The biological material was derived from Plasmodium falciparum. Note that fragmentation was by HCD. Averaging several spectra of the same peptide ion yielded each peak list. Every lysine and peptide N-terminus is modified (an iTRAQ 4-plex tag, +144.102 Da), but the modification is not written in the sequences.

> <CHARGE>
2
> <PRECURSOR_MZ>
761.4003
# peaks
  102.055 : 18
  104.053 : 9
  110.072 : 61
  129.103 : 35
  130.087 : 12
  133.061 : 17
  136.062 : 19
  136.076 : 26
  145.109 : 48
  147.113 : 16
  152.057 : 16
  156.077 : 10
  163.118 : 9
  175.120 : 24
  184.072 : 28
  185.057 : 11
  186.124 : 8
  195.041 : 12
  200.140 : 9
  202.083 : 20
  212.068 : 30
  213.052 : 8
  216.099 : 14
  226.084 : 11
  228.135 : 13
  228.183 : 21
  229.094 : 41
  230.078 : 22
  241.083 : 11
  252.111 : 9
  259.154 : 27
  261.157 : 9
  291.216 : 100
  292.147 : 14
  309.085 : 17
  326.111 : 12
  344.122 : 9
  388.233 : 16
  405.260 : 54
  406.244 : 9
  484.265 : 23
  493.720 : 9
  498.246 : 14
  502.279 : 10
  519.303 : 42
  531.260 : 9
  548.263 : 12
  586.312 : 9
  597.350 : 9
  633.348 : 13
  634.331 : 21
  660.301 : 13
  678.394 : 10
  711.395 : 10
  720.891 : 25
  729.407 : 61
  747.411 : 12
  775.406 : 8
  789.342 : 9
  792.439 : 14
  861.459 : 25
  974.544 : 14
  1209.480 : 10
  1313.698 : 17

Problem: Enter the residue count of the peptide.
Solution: It has 10 residues.

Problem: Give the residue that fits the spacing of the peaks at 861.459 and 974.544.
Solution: Gap of 113.085 observed, consistent with residue mass 113.084 for leucine or isoleucine (L/I).

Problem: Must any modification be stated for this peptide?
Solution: Yes, as follows: oxidation on M1.

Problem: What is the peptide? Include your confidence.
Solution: M(+15.99)QQINIDNNK
Estimated confidence: firm
Other contenders: none close

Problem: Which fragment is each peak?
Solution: 291.216 y1; 729.407 y5-H2O; 405.260 y2; 145.109 tag ion; 519.303 y3; 861.459 y6; 484.265 b3-CH4SO; 634.331 y4; 388.233 y2-NH3; 292.147 b1; 974.544 y7; 548.263 b3; 747.411 y5; 711.395 b5-CH4SO; 502.279 y3-NH3; 597.350 b4-CH4SO; 104.053 imm. M; 344.122 int DNN